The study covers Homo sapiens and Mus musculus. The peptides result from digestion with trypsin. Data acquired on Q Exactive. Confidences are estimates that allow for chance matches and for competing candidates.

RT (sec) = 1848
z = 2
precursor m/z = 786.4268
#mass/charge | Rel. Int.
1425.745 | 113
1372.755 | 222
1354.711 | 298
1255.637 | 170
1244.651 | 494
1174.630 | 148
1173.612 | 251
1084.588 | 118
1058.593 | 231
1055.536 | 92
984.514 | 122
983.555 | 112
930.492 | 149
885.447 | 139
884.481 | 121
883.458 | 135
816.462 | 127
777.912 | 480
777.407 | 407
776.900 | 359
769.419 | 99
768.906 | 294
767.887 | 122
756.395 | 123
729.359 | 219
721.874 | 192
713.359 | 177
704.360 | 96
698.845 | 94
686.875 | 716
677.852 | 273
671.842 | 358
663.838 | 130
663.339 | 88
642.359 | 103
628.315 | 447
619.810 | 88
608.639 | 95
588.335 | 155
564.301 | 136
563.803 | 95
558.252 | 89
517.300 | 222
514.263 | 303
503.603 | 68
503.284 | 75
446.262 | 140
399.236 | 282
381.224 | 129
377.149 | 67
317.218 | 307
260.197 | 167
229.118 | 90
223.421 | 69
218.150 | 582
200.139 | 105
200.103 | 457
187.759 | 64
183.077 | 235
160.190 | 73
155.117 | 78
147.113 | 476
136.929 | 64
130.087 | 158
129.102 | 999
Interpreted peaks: 129.102 [y1-H2O]; 130.087 [y1-NH3]; 147.113 [y1]; 183.077 [b2-NH3]; 200.103 [b2]; 200.139 [y2-H2O]; 218.150 [y2]; 229.118 [internal EV]; 317.218 [y3]; 381.224 [b4-H2O]; 399.236 [b4]; 446.262 [y4]; 514.263 [b5]; 517.300 [y5]; 563.803 [b11 2+]; 588.335 [y6]; 619.810 [b12-NH3 2+]; 628.315 [b12 2+]; 642.359 [b6]; 677.852 [b13 2+]; 686.875 [y13 2+]; 704.360 [b14-H2O 2+]; 756.395 [b7]; 777.912 [p-NH3 2+]; 885.447 [b8]; 930.492 [y9]; 984.514 [b9]; 1055.536 [b10]; 1058.593 [y10]; 1173.612 [y11]; 1244.651 [y12]; 1255.637 [b12]; 1354.711 [b13]; 1372.755 [y13]; 1425.745 [b14]
Top hit: AQKADKNEVAAEVAK, 0.99
Monoisotopic mass: 1570.8315 Da | Precursor error: +4.8 ppm | Matched intensity: 68% | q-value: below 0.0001 | Source protein: Methionine--tRNA ligase, cytoplasmic (MARS1, P56192) | Protein's organism: Homo sapiens | Precursor neutral mass: 1570.839 Da